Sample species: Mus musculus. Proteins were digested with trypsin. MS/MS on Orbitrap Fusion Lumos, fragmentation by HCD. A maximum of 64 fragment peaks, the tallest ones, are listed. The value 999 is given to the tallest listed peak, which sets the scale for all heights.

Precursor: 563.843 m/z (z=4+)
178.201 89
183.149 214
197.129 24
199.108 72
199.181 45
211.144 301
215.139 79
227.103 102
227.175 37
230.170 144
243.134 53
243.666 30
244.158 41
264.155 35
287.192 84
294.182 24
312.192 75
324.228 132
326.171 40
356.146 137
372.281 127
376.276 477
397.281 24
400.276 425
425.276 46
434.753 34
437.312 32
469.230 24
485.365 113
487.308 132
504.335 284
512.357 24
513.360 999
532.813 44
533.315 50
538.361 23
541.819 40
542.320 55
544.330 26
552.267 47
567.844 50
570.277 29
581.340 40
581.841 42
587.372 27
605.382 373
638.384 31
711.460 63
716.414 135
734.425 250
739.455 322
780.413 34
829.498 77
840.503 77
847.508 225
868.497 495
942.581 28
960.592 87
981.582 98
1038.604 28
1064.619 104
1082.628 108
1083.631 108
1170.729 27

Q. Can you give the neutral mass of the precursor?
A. It is 2251.343 Da, since (m/z − 1.00728) × 4 gives that value.

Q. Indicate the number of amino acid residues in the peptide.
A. 16 residues long.

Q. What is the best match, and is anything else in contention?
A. [TMT6plex]-GLLPEELTPLILETQK[TMT6plex] [99%]

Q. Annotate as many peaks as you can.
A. y1+ +K[TMT6plex] 376.276; y2+ +Q 504.335; y3+ +T 605.382; y4+ +E 734.425; y5+ +L 847.508; y6+ +I 960.592; y8+ +PL 1170.729; b1+ +[TMT6plex]-G 287.192; b2+ +L 400.276; b3+ +L 513.360; b5+ +PE 739.455; b6+ +E 868.497; b7+ +L 981.582; b8+ +T 1082.628; y2-NH3+ 487.308; y2-NH3++ 244.158; y3-H2O+ 587.372; y4-H2O+ 716.414; y5-H2O+ 829.498; y6-H2O+ 942.581; b8-H2O+ 1064.619; a2+ 372.281; a3+ 485.365; a5+ 711.460; a6+ 840.503; int(LP-CO) 183.149; int(LT-H2O) 197.129; int(TP) 199.108; int(LL-CO) 199.181; int(LP) 211.144; int(LT) 215.139; int(PE) 227.103; int(LL) 227.175; int(EL) 243.134; int(LTP-H2O) 294.182; int(LTP) 312.192; int(LLP) 324.228; int(PEE) 356.146; int(LTPL) 425.276; int(PLIL) 437.312; int(LPEE) 469.230; int(PEELT) 570.277; cleaved tag 230.170; b8+ isotope 1083.631

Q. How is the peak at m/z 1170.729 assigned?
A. Assignment for m/z 1170.729: y8+, i.e. the last 8 residues (PLILETQK), charge 1+.

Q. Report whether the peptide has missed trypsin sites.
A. Missed cleavages: none.

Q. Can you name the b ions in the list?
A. b1, b2, b3, b5, b6, b7 and b8.